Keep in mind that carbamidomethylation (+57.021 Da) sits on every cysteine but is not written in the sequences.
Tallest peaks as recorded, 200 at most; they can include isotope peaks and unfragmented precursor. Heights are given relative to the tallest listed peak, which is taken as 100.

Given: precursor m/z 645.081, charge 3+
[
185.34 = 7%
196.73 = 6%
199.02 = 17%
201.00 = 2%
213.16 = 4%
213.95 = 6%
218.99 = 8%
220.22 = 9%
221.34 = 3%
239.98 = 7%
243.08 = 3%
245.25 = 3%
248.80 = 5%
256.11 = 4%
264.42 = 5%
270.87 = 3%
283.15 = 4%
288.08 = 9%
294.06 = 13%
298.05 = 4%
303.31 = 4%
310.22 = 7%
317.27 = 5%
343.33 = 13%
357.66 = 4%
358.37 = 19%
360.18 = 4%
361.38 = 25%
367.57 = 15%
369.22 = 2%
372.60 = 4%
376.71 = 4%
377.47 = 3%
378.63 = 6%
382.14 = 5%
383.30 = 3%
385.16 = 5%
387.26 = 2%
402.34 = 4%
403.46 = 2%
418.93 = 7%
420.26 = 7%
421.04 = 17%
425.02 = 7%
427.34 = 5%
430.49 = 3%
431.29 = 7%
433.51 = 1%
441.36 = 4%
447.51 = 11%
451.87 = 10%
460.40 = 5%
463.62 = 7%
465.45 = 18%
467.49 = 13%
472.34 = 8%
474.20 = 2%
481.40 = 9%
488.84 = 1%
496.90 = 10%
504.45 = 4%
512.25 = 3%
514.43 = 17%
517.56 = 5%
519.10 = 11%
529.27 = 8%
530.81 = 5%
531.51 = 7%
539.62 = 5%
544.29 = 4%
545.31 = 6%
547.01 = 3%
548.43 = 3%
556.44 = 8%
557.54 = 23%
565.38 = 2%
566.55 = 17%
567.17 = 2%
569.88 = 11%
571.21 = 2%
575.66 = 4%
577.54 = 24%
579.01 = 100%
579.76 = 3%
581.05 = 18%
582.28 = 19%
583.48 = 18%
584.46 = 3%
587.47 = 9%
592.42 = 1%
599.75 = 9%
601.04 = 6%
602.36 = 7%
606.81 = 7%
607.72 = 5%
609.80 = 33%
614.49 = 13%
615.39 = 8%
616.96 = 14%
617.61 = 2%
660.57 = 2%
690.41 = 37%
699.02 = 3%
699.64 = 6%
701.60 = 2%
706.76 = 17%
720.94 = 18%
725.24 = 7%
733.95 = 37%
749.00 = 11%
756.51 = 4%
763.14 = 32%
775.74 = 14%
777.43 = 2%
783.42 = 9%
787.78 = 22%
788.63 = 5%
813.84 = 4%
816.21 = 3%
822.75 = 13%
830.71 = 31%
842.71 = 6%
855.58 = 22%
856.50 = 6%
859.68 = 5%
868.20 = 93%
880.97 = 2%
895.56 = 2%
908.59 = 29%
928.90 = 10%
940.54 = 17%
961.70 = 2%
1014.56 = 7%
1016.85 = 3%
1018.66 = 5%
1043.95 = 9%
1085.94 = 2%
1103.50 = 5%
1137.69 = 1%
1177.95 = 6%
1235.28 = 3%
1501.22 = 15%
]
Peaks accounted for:
ion	m/z
b2	199.02
y2	288.08
y4	472.34
y12-H2O 2+	569.88
y12 2+	579.01
y13 2+	614.49
y15 2+ or b7	706.76
y8	756.51
y16 2+	763.14
b8	777.43
y9	855.58
y9 13C	856.50
y18 2+	868.20
y19-H2O 2+	908.59
Candidate sequences: {"VVPILLAATSLVGGGLIALR": "very likely"}
PTMs: none
Elemental formula: C90H161N23O23
Calculated mass: 1932.2136 Da
Backbone bonds with an ion: 8 of 19
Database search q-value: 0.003
Protein match: Synaptic vesicle glycoprotein 2B (SV2B, A0A3Q1MJD3)
Residues: 654-673

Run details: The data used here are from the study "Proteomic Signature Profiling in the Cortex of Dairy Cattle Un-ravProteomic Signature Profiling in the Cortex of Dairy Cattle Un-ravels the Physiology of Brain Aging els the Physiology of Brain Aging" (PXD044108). Species of origin: Bos taurus. Sample conditions: material: brain cortex; health: healthy; treatment: adult (7-12 years). Digestion: trypsin. Acquisition: CID on LTQ Orbitrap. The fragment scans are low resolution (about ±0.5 m/z).